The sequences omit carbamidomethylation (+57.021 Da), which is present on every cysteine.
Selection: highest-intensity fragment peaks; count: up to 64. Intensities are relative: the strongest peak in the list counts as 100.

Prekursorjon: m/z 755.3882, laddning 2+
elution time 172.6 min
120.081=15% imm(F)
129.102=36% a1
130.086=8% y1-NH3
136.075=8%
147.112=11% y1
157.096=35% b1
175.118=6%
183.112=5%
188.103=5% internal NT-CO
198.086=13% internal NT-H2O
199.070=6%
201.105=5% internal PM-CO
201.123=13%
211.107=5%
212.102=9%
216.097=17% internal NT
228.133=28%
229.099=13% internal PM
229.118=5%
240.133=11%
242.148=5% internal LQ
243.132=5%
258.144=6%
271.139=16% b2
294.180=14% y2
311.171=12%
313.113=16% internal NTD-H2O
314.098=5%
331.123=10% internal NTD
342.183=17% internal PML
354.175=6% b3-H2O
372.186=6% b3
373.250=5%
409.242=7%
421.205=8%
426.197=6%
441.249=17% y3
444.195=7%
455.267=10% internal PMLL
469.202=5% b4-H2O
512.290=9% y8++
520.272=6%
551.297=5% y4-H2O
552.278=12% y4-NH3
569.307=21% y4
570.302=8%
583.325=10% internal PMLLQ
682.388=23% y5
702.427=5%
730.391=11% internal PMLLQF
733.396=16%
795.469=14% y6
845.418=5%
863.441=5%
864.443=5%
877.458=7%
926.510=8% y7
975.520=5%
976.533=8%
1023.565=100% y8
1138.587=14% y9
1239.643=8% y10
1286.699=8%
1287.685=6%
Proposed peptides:
  (+43.01)-LNTDPMLLQFFK (99%)
Formula: C70H108N16O19S; Intensity explained: 68%; Protein: Ubiquitin carboxyl-terminal hydrolase 7 (USP7, Q93009); Protein positions: 830-841; Species: Homo sapiens; Precursor neutral mass: 1508.762 Da; Order not shown by the fragments: none

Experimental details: The analysed material came from Homo sapiens. Digestion was done with trypsin. Fragmentation was carried out by HCD.